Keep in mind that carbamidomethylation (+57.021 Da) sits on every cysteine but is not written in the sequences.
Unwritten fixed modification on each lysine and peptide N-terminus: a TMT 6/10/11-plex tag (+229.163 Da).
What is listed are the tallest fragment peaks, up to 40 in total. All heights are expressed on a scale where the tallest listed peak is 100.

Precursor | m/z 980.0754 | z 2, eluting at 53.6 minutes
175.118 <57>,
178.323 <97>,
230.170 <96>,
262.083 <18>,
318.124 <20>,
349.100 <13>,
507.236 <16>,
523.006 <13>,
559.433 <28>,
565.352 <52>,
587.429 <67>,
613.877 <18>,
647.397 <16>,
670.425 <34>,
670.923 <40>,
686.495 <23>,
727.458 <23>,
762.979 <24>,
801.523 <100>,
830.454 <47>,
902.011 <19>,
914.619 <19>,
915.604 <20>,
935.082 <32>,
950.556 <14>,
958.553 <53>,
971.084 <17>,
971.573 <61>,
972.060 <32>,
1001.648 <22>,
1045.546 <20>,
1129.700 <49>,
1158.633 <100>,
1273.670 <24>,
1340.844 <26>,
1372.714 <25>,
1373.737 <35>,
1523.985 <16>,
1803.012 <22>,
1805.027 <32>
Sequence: KVDLSQPLIATCR
Estimated confidence: 99%
Next best: none in contention
Modified residues: only the fixed ones | Calculated monoisotopic mass: 1958.1389 Da | Share of listed intensity explained: 66% | Bonds covered: 11 of 12 | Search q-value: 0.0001 | Measured neutral mass: 1958.136 Da | Order taken from the database: T11-C12
Interpreted peaks: 175.118 y1, 230.170 tag ion, 318.124 y2-17, 507.236 y4, 559.433 a1, 565.352 b6^2+, 587.429 b1, 613.877 b7^2+, 670.425 b8^2+, 670.923 b8^2+ M+1, 686.495 b2, 801.523 b3, 830.454 y7, 914.619 b4, 971.084 precursor-18^2+, 971.573 precursor-17^2+, 1001.648 b5, 1045.546 y9, 1129.700 b6, 1158.633 y10, 1273.670 y11, 1372.714 y12, 1523.985 b10

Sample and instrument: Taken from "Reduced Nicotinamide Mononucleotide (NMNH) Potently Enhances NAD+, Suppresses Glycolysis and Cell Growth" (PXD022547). The sample analysed here came from Homo sapiens. Enzymatic digestion was performed using trypsin. Precursors were fragmented using HCD; instrument: Orbitrap Fusion Lumos.